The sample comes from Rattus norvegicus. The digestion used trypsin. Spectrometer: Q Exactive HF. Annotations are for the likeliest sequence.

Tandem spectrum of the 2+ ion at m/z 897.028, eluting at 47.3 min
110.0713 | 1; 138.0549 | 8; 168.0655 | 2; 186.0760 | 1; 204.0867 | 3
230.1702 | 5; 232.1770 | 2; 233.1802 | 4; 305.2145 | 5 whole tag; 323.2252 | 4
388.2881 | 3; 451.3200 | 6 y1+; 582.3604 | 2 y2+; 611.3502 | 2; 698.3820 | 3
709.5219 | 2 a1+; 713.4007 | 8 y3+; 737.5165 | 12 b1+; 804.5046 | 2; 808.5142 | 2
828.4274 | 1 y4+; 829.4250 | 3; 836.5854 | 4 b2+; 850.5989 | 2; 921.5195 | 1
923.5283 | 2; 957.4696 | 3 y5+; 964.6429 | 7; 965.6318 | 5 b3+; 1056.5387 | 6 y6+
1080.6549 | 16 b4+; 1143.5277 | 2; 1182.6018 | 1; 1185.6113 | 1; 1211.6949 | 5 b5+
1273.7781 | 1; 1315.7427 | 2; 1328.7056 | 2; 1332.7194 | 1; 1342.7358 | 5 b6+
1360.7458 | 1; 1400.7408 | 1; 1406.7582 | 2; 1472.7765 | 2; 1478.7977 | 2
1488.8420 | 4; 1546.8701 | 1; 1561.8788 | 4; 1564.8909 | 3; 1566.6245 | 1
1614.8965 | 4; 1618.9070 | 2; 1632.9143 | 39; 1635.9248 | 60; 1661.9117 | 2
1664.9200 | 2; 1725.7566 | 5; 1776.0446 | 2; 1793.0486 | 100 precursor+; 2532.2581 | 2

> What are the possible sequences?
{"[+304.2071]-K[+304.2071]VEDMMK[+304.2071]": 0.99}

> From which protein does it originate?
Elongation factor 2 (Eef2, P05197), residues 252 to 258.